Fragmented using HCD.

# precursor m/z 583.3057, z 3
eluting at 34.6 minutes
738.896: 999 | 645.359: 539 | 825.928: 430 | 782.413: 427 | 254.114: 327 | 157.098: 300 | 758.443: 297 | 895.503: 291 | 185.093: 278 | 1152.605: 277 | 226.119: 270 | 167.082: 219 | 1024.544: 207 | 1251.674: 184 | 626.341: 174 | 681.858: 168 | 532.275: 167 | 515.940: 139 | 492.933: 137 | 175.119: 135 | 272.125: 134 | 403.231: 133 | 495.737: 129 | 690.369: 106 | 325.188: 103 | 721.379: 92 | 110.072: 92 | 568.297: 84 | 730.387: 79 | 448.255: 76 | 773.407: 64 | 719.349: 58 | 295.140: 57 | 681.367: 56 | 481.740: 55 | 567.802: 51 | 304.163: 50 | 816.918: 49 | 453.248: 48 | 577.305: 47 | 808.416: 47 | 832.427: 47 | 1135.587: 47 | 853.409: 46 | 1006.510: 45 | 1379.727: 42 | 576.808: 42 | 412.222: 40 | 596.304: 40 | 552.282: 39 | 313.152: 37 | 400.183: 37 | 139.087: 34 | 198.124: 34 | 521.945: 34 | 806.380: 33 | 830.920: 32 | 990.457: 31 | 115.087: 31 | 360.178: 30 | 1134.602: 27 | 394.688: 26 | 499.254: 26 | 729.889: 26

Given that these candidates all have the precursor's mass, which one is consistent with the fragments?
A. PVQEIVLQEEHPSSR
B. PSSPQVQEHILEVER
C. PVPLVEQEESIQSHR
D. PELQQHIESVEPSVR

B

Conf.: 99%
Annotation: [(110.07, "imm H"), (157.10, "a2"), (167.08, "b2-H2O"), (175.12, "y1"), (185.09, "b2"), (198.12, "internal PQ-CO"), (226.12, "internal PQ"), (254.11, "b3-H2O"), (272.13, "b3"), (295.14, "internal SPQ-H2O"), (304.16, "y2"), (313.15, "internal SPQ"), (325.19, "internal PQV"), (400.18, "internal SSPQ"), (403.23, "y3"), (412.22, "internal SPQV"), (448.26, "y7 2+"), (453.25, "internal PQVQ"), (492.93, "y12 3+"), (495.74, "b9 2+"), (521.95, "y13 3+"), (532.28, "y4"), (552.28, "b10 2+"), (567.80, "y9-H2O 2+"), (568.30, "y9-NH3 2+"), (576.81, "y9 2+"), (577.31, "parent-H2O 3+"), (596.30, "b6"), (626.34, "y10 2+"), (645.36, "y5"), (681.37, "y11-H2O 2+"), (681.86, "y11-NH3 2+"), (690.37, "y11 2+"), (719.35, "internal PQVQEH"), (729.89, "y12-H2O 2+"), (730.39, "y12-NH3 2+"), (738.90, "y12 2+"), (758.44, "y6"), (773.41, "y13-H2O 2+"), (782.41, "y13 2+"), (816.92, "y14-H2O 2+"), (825.93, "y14 2+"), (853.41, "b8"), (895.50, "y7"), (1024.54, "y8"), (1134.60, "y9-H2O"), (1135.59, "y9-NH3"), (1152.61, "y9"), (1251.67, "y10"), (1379.73, "y11")]